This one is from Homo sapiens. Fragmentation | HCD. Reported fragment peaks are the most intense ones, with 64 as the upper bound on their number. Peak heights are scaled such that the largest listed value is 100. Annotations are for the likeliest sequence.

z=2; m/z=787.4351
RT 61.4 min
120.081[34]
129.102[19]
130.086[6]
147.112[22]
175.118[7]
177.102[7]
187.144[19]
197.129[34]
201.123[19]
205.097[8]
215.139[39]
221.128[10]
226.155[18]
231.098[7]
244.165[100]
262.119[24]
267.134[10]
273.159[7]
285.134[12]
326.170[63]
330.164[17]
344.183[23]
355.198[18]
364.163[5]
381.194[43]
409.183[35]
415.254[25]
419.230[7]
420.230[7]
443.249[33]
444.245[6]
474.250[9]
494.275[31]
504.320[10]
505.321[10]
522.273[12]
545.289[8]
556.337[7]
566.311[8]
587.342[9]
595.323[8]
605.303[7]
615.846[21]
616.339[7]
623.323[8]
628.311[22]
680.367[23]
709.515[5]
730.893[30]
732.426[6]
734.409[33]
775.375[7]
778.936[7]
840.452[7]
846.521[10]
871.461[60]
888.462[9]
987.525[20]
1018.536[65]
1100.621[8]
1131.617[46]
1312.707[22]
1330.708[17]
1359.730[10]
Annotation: 120.081: F immonium | 129.102: y1-H2O | 130.086: y1-NH3 | 147.112: y1 | 187.144: a2 | 197.129: b2-H2O | 215.139: b2 | 226.155: y2-H2O | 231.098: TE internal | 244.165: y2 | 285.134: FH internal | 326.170: b3-H2O | 330.164: TEV internal | 344.183: b3 | 355.198: y3-H2O | 415.254: a4 | 443.249: b4 | 474.250: y4 | 494.275: b8(2+) | 545.289: LFHF internal | 556.337: b5 | 566.311: y9(2+) | 587.342: y5 | 615.846: y10(2+) | 680.367: y11(2+) | 730.893: y12(2+) | 734.409: y6 | 840.452: b7 | 871.461: y7 | 987.525: b8 | 1018.536: y8 | 1100.621: b9 | 1131.617: y9 | 1312.707: b11-H2O | 1330.708: b11 | 1359.730: y11
Call: LTEVLFHFLTEPK
Confidence in the match: confident, 99%
Other contenders: nothing close
Formula: C76H116N16O20
Precursor mass error: +0.3 ppm
Explained intensity: 74%
Bonds covered: 11 of 12
Species: Homo sapiens